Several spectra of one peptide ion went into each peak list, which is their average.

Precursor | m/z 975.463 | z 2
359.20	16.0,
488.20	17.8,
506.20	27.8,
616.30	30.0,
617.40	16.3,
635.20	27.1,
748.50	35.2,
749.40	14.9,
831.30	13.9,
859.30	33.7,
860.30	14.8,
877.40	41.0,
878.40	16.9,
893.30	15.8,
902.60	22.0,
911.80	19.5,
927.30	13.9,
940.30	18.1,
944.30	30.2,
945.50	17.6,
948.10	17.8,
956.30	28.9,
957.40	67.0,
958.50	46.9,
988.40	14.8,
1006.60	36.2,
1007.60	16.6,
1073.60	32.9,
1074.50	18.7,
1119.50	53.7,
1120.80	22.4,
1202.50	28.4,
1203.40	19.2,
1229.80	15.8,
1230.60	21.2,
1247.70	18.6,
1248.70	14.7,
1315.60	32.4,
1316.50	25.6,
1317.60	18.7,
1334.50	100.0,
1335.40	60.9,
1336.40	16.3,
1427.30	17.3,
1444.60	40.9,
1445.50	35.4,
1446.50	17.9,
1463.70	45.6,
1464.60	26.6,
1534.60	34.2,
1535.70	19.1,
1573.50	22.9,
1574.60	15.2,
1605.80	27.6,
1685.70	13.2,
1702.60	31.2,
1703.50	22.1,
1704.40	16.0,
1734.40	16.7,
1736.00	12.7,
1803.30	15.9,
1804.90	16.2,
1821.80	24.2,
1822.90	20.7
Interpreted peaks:
  506.20 y4
  635.20 y5 +E
  748.50 y6 +L
  877.40 y7 +E
  1006.60 y8 +E
  1119.50 y9 +L
  1247.70 y10 +Q
  1334.50 y11 +S
  1463.70 y12 +E
  1534.60 y13 +A
  1605.80 y14 +A
  1821.80 y16 +SE
  616.30 b6
  831.30 b8 +SQ
  944.30 b9 +L
  1073.60 b10 +E
  1202.50 b11 +E
  1315.60 b12 +L
  1444.60 b13 +E
  1573.50 b14 +E
  1702.60 b15 +E
  359.20 y3-H2O
  488.20 y4-H2O
  988.40 y8-H2O
  1230.60 y10-NH3
  927.30 b9-NH3
  1685.70 b15-NH3
  902.60 b16²⁺ or y16-H2O²⁺
  749.40 y6 isotope
  878.40 y7 isotope
  1007.60 y8 isotope
  1074.50 b10 isotope
  1203.40 b11 isotope
  1248.70 y10 isotope
  1316.50 b12 isotope
  1335.40 y11 isotope
  1445.50 b13 isotope
  1464.60 y12 isotope
  1535.70 y13 isotope
  1574.60 b14 isotope
  1703.50 b15 isotope
  1822.90 y16 isotope
Candidate: KSEAAESQLEELEEETK
Certainty: 99%
Lower-ranked matches: none found
PTMs: none
Molecular formula: C80H132N20O36
Cleavages seen: 14 of 16
Source protein: Tropomyosin (cdc8, Q02088)
Position in protein: 49-65
Order taken from the database: S2-E3, T16-K17

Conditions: Taxonomy: Schizosaccharomyces pombe. The fragmentation method was CID. MS2 resolution: low (0.5 m/z tolerance).